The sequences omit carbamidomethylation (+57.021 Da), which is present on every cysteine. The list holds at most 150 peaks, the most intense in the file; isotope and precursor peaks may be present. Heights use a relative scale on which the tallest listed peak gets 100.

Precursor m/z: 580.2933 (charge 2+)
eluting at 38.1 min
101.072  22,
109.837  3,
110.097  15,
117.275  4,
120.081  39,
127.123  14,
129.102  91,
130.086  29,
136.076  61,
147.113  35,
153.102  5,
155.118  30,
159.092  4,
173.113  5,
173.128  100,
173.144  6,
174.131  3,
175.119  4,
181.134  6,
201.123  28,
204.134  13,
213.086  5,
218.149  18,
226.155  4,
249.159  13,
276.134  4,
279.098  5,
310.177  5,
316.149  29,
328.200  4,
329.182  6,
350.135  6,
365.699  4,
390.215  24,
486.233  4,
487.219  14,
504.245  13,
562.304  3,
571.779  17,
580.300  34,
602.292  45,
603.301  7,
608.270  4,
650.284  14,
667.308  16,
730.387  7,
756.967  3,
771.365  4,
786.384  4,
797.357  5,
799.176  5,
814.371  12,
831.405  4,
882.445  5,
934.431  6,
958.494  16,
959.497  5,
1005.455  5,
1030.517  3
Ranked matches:
- (+26.02)-KAYDYFQAK: fairly confident
Modifications: an acetaldehyde adduct on the N-terminus | Theoretical neutral mass: 1158.5710 Da | Error: +0.9 ppm | Share of listed intensity explained: 57% | Bonds covered: 8 of 8 | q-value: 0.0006 | Observed mass: 1158.572 Da | Residues the ladder does not order: none
Fragment assignments:
imm Q	101.072
imm F	120.081
a1	127.123
y1-H2O	129.102
y1-NH3	130.086
imm Y	136.076
y1	147.113
b1	155.118
y2-NH3	201.123
y2	218.149
b2	226.155
internal FQ	276.134
internal YD	279.098
y3-H2O	328.200
y3-NH3	329.182
internal AYD	350.135
b4-H2O	486.233
b4-NH3	487.219
b4	504.245
p-NH3²⁺	571.779
b5-NH3	650.284
b5	667.308
y6	771.365
a6	786.384
b6-NH3	797.357
b6	814.371
y7	934.431
y8	1005.455

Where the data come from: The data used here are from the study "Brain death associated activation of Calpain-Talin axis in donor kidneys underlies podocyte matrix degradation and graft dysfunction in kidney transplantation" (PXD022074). Organism: Homo sapiens. The sample: run type: fraction series; material: kidney cortex biopsy, pooled; fraction: gel slice 11. Protease used: trypsin. MS used: Q Exactive HF.